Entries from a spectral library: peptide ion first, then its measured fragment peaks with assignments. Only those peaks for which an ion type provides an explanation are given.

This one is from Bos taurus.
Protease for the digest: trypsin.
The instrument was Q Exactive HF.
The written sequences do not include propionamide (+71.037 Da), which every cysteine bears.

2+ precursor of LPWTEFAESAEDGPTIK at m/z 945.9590
159.091 (73) "immonium W"
183.148 (48) "a2"
211.144 (50) "b2"
284.140 (26) "internal PW"
385.187 (36) "internal PWT"
515.318 (100) "y5"
889.411 (45) "y16²⁺"
917.454 (72) "y9"
1046.482 (33) "y10"
1117.532 (62) "y11"
1393.644 (35) "y13"
1494.695 (58) "y14"
Confidence: secure, 99%

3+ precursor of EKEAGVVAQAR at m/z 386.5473
84.045 (6) "immonium E-H2O"
84.081 (22) "immonium K-NH3"
101.071 (7) "immonium Q"
102.055 (7) "a1"
143.118 (6) "internal VA-CO"
171.113 (7) "internal VA"
175.119 (26) "y1"
200.102 (6) "internal AQ"
223.129 (6) "y4²⁺"
229.131 (4) "y2-NH3"
240.135 (10) "b2-H2O"
246.155 (10) "y2"
258.144 (6) "b2"
272.663 (9) "y5²⁺"
357.179 (8) "internal EAGV"
369.177 (5) "b3-H2O"
374.214 (36) "y3"
428.225 (6) "y4-NH3"
445.252 (100) "y4"
497.235 (10) "b5-H2O"
515.247 (5) "b5"
544.320 (36) "y5"
596.306 (21) "b6-H2O"
614.312 (13) "b6"
Confidence: secure, 99%

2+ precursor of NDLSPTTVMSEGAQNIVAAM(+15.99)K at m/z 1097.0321
201.123 (24) "internal LS"
202.081 (22) "a2"
230.076 (70) "b2"
294.147 (40) "y2"
326.132 (17) "b3-NH3"
343.163 (96) "b3"
365.184 (53) "y3"
412.182 (27) "b4-H2O"
413.168 (22) "b4-NH3"
430.189 (57) "b4"
436.222 (100) "y4"
535.289 (43) "y5"
762.411 (33) "y7"
1018.530 (45) "y10"
1147.560 (22) "y11"
1170.610 (32) "y12-CH4SO"
1234.616 (71) "y12"
1301.640 (38) "y13-CH4SO"
1365.651 (89) "y13"
1464.704 (27) "y14"
1763.879 (32) "y17"
Confidence: secure, 99%

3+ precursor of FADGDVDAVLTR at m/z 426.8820
120.081 (100) "immonium F"
171.113 (6) "internal AV"
175.119 (14) "y1"
191.118 (7) "a2"
219.113 (7) "b2"
259.140 (6) "y2-NH3"
276.165 (16) "y2"
288.082 (5) "internal DGD"
359.119 (4) "internal ADGD"
389.248 (59) "y3"
488.318 (18) "y4"
506.186 (11) "b5"
559.355 (11) "y5"
674.383 (6) "y6"
720.286 (4) "b7"
Confidence: secure, 99%